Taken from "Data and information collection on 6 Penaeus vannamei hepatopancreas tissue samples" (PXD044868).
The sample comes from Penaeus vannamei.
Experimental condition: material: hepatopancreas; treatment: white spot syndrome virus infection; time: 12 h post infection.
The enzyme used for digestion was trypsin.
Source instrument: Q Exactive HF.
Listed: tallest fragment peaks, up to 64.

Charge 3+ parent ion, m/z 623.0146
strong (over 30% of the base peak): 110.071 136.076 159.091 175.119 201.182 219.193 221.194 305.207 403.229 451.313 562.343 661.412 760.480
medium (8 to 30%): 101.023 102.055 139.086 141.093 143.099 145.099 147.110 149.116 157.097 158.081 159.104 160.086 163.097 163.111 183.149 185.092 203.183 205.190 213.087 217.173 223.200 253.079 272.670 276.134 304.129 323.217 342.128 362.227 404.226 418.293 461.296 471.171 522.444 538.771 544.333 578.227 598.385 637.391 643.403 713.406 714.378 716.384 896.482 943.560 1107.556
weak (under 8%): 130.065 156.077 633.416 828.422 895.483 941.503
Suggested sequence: [iTRAQ8plex]-GVTVVPDEEWK[iTRAQ8plex]
Confidence in the match: almost certain, 99%
Also possible: none close
Share of listed intensity explained: 36%
Cleavages seen: 8 of 10
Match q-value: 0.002
Source protein: Uncharacterized protein (C7M84_004809, A0A423TJE9)
Location: 67-77
Organism: Penaeus vannamei
Neutral mass: 1866.022 Da
Specificity: one end was not made by the enzyme
Peak assignments:
  102.055 immonium E
  159.091 immonium W
  305.207 cleaved tag
  342.128 internal PDE
  362.227 b1
  451.313 y1
  461.296 b2
  471.171 internal PDEE
  544.333 b3-18
  562.343 b3
  633.416 a4
  637.391 y2
  643.403 b4-18
  661.412 b4
  760.480 b5
  895.483 y4
  1107.556 y6